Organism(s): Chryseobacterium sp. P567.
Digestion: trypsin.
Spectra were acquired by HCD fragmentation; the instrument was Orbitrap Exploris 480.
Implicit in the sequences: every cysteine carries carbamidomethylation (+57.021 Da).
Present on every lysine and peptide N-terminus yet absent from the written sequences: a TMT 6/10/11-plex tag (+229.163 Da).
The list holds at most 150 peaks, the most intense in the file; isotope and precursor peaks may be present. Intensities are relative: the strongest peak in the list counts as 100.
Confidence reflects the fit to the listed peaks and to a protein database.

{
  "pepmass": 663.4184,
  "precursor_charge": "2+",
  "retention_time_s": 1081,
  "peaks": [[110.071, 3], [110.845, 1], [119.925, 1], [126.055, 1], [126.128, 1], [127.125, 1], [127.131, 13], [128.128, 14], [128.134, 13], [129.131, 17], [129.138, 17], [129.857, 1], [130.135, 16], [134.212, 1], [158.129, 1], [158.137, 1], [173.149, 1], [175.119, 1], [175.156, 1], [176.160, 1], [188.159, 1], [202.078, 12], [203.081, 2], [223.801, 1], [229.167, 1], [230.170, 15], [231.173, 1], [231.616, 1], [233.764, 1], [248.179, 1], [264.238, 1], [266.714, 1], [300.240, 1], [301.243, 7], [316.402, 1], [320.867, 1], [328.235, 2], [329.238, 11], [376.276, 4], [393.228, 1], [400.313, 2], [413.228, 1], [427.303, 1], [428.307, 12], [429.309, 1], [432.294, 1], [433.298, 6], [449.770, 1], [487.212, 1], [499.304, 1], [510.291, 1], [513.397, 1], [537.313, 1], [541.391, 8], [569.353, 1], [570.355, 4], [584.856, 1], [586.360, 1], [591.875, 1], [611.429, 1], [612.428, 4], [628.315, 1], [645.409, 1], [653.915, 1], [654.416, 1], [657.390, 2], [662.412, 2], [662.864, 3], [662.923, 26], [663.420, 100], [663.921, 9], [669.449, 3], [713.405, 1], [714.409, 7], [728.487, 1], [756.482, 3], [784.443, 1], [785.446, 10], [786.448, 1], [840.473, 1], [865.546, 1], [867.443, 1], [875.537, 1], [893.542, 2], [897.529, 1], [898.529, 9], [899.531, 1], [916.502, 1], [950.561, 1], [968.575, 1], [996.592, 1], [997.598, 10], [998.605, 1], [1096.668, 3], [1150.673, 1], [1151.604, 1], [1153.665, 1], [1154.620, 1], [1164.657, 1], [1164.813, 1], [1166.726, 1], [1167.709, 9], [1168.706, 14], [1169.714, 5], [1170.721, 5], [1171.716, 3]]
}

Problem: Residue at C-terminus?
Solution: Lysine, K.

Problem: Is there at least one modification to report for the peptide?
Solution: No modification to report.

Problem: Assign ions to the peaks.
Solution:
376.276	y1
433.298	y2
570.355	y3
657.390	y4
714.409	y5
785.446	y6
393.228	y6^2
898.529	y7
449.770	y7^2
997.598	y8
499.304	y8^2
329.238	b1
428.307	b2
541.391	b3
612.428	b4
669.449	b5
756.482	b6
893.542	b7
950.561	b8
875.537	b7-18
301.243	a1
400.313	a2
513.397	a3
728.487	a6
865.546	a7
654.416	prec-18^2
663.420	prec^2
110.071	imm H
230.170	cleaved tag
126.128	tag reporter
127.125	tag reporter
127.131	tag reporter
128.128	tag reporter
128.134	tag reporter
129.131	tag reporter
129.138	tag reporter
130.135	tag reporter
231.173	cleaved tag 13C
429.309	b2 13C
663.921	prec^2 13C
786.448	y6 13C
899.531	y7 13C
998.605	y8 13C

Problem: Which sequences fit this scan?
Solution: VVIAGSHGK
Probability correct: 99%

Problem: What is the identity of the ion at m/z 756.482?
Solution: The identity of the m/z 756.482 peak is b6: the first 6 residues (VVIAGS), charge 1+.

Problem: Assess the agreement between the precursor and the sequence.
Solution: The expected m/z is 663.4189, making the error -0.8 ppm.